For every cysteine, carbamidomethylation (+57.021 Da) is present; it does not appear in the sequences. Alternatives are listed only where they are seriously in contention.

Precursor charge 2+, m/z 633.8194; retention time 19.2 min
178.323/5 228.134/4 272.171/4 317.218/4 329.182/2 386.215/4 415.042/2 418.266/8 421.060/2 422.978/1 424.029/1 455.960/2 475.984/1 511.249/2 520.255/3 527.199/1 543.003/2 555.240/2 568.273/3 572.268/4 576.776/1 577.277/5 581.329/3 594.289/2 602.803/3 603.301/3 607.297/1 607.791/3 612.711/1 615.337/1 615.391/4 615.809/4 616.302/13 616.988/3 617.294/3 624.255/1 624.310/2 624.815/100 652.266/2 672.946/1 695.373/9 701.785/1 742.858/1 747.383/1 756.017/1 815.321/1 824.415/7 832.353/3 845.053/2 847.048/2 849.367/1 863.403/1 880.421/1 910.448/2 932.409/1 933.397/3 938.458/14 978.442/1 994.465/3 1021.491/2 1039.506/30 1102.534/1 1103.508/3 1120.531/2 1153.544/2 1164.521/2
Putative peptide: LNTNENYTGLK - 99%
PTMs: none
Mass error: -0.7 ppm
Backbone bonds with an ion: 9 of 10
From protein: Lipoyl synthase (lipA, P65285)
Organism: Staphylococcus aureus
Neutral mass: 1265.624 Da
Order not shown by the fragments: G9-L10
Fragment assignments: 624.82 = parent-H2O(2+), 1039.51 = y9, 938.46 = y8, 695.37 = y6, 418.27 = y4, 824.42 = y7, 577.28 = y10(2+), 228.13 = b2, 317.22 = y3, 572.27 = b5, 581.33 = y5, 1103.51 = b10-NH3, 520.26 = y9(2+), 933.40 = b8-NH3, 568.27 = y10-H2O(2+), 832.35 = b7-NH3, 511.25 = y9-H2O(2+), 1021.49 = y9-H2O, 1153.54 = y10, 329.18 = b3, 1120.53 = b10, 555.24 = b5-NH3, 849.37 = b7, 932.41 = b8-H2O

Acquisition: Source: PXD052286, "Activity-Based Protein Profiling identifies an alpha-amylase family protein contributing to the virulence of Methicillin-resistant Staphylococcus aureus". The origin of the sample is Staphylococcus aureus. The sample: strain: USA300 JE2; material: cells; medium: tryptic soy agar with 100 mM MgCl2; time: 24 h growth; extract: streptavidin enrichment of probe-labelled proteins. Proteolysis: trypsin. The spectra come from LTQ Orbitrap, and fragmentation was by CID.